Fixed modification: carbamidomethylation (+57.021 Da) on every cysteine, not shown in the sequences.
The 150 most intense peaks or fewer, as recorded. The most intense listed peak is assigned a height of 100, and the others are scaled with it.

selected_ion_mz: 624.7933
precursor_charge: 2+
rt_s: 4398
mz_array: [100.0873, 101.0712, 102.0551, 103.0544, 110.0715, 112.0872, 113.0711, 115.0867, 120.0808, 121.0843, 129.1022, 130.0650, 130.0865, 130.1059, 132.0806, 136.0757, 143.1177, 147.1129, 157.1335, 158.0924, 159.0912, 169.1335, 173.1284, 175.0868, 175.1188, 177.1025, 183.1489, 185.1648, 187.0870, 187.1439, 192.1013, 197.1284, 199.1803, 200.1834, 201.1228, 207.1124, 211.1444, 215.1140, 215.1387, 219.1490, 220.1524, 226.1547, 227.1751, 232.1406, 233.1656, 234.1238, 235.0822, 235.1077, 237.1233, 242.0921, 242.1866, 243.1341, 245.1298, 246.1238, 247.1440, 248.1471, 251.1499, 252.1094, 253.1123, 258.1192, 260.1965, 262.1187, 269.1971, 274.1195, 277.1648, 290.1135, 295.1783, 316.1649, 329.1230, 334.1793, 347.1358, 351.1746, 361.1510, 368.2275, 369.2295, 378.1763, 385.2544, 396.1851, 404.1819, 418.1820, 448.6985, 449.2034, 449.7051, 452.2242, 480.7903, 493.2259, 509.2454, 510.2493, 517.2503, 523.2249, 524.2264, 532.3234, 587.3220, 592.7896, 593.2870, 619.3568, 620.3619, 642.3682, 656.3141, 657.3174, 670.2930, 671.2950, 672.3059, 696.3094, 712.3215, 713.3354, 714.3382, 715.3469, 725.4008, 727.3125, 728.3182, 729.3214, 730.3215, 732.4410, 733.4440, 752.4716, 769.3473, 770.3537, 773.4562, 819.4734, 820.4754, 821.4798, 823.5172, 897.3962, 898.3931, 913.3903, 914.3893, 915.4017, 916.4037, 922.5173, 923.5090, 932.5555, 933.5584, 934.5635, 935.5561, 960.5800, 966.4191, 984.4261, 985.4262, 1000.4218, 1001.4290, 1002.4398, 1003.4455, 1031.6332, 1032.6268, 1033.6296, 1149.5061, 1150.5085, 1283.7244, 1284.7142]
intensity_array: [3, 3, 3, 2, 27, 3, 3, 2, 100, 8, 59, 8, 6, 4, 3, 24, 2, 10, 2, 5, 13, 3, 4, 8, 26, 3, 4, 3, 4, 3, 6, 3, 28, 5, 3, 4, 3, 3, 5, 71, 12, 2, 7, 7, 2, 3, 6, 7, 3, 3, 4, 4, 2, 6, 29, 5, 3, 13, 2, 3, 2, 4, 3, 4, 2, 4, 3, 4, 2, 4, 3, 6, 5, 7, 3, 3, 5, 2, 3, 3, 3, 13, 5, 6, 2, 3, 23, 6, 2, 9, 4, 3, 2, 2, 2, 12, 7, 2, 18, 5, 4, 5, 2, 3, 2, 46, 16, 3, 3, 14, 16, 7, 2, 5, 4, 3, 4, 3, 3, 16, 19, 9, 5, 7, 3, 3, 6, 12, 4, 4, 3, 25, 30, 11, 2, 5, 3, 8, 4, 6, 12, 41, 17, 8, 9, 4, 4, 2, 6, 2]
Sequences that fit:
  VFSW(ox)GFGGYGR (prob. 90%)
Modified residues: oxidation on W4; Error: -0.2 ppm; Explained intensity: 45%; Cleavages seen: 9 of 10; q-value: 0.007; Protein: Protein RCC2 (RCC2, Q9P258); Protein positions: 351-361; Residues whose order the peaks leave open: G8-Y9
Explained peaks: 112.0872 R-NH3 immonium, 120.0808 F immonium, 121.0843 F immonium+i, 136.0757 Y immonium, 158.0924 y1-NH3, 159.0912 W immonium, 175.1188 y1, 207.1124 int(FS-CO), 215.1140 y2-NH3, 219.1490 a2, 220.1524 a2+i, 232.1406 y2, 235.1077 int(FS), 247.1440 b2, 248.1471 b2+i, 262.1187 int(GFG), 290.1135 int(SW(ox)), 316.1649 b3-H2O, 329.1230 int(SW(ox)G-H2O), 334.1793 b3, 347.1358 int(SW(ox)G), 378.1763 y3-NH3, 452.2242 y4, 509.2454 y5, 510.2493 y5+i, 656.3141 y6, 657.3174 y6+i, 696.3094 y7-NH3, 713.3354 y7, 714.3382 y7+i, 715.3469 y7+2i, 915.4017 y8, 916.4037 y8+i, 984.4261 y9-H2O, 985.4262 y9-H2O+i, 1002.4398 y9, 1003.4455 y9+i, 1149.5061 y10, 1150.5085 y10+i

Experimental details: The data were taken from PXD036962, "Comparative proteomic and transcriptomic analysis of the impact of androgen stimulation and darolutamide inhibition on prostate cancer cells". The sample was taken from Homo sapiens. The sample: strain: VCaP; material: prostate cancer cell line. The digesting enzyme was trypsin. MS2 spectra: HCD, acquired on Q Exactive Plus.